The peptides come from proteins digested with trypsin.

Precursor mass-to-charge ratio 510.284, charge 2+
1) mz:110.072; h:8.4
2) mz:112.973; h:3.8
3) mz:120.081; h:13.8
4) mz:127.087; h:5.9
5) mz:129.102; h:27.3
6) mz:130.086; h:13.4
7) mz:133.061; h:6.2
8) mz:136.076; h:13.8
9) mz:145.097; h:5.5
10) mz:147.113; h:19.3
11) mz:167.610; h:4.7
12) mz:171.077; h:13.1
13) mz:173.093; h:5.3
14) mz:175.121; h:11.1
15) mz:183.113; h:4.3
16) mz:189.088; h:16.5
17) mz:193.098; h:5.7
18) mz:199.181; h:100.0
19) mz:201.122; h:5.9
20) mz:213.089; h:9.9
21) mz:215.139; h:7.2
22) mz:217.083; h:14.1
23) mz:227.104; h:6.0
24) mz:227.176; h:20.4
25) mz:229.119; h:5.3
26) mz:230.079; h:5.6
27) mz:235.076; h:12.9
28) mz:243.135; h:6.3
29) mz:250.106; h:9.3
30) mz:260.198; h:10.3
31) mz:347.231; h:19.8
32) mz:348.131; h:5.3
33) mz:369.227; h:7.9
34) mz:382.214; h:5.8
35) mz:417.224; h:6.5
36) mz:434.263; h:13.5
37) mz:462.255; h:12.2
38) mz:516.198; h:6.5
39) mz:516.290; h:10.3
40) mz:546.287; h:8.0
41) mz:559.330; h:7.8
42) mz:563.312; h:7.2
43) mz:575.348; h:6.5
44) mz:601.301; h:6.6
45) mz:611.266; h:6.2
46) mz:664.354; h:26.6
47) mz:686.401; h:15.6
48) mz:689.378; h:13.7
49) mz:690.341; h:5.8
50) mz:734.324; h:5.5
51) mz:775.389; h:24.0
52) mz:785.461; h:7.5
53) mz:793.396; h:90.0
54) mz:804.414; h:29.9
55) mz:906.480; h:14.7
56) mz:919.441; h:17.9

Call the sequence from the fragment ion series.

Since the precursor at m/z 510.284 has charge 2+, its neutral mass is 1018.553 Da.

Stepping through the y ions from the C-terminus, beginning from water plus a proton (19.018):
y1 147.113: +128.095 = K
y2 260.198: +113.085 = L/I
y3 347.231: +87.033 = S
y4 434.263: +87.032 = S
y5 563.312: +129.049 = E
y6 664.354: +101.042 = T
y7 793.396: +129.042 = E
y8 906.480: +113.084 = L/I
Remainder from the last y ion to MH+: 113.08 = L/I

The matched peptide is LIETESSLK, calculated mass 1018.555 Da. The steps do not tell L from I, so the letters chosen there are not shown by the ladders.

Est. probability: 0.99
Annotation: 199.181 a2; 793.396 y7; 129.102 y1-18; 664.354 y6; 775.389 y7-18; 227.176 b2; 347.231 y3; 147.113 y1; 189.088 internal ES-28; 906.480 y8; 217.083 internal ES; 434.263 y4; 130.086 y1-17; 260.198 y2; 563.312 y5; 215.139 internal IE-28; 243.135 internal IE; 201.122 internal SL; 183.113 internal SL-18